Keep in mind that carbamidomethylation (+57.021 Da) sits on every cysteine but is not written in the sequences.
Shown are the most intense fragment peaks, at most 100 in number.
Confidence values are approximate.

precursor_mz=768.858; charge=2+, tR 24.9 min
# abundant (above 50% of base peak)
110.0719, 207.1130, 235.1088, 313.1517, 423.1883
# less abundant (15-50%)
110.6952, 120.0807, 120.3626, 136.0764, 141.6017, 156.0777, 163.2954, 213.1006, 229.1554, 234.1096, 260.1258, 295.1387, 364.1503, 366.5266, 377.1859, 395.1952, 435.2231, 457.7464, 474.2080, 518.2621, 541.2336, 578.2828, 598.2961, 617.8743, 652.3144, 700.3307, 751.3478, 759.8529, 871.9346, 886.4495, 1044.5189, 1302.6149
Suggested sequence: SFEEGTKERPYGH
Posterior probability: 99%
Modified residues: none
Calculated mass: 1535.7005 Da
Intensity explained: 43%
Bond coverage: 6 of 12
From protein: 60S ribosomal protein L27 (AXG93_2278s1100, A0A176WHH2)
Residues: 28-40
Protein's organism: Marchantia polymorpha
Measured neutral mass: 1535.701 Da
Order not fixed by the main ion series: S1-F2, G5-T6, K7-Y11
Peaks accounted for: 156.08 y1+ +H | 213.10 y2+ +G | 886.45 y7+ | 1044.52 y9+ +GT | 1302.61 y11+ +EE | 235.11 b2+ +SF | 364.15 b3+ +E | 435.22 y7-NH3++ | 578.28 y10-H2O++ | 207.11 a2+ | 759.85 precursor-H2O++ | 110.07 immonium H | 120.08 immonium F | 136.08 immonium Y

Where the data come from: The sample derives from Marchantia polymorpha. Digested with trypsin. The spectra come from Q Exactive, and fragmentation was by HCD.